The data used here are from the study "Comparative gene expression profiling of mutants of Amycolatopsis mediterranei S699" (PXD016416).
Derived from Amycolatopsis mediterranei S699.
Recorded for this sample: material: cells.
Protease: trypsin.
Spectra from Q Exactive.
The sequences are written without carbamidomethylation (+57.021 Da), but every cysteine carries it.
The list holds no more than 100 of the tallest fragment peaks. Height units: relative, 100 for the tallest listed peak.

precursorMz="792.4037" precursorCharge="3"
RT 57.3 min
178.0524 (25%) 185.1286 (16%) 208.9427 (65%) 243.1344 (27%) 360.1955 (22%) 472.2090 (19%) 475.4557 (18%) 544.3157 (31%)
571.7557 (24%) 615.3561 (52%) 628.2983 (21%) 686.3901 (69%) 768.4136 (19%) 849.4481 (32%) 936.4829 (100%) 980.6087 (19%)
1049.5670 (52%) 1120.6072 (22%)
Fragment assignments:
360.1955 → y(4)
544.3157 → y(6) +AI
615.3561 → y(7) +A
686.3901 → y(8) +A
849.4481 → y(9) +Y
936.4829 → y(10) +S
1049.5670 → y(11) +L
1120.6072 → y(12) +A
185.1286 → int. AL
Hits:
- AVEQDASGNAQALALSYAAAIGGAR: 90%
PTMs: none
Calculated mass: 2374.1877 Da
Precursor mass error: +0.7 ppm
Matched intensity: 63%
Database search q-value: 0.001
Protein's organism: Amycolatopsis mediterranei
Order not fixed by the main ion series: A1-L13, A20-I21, G22-R25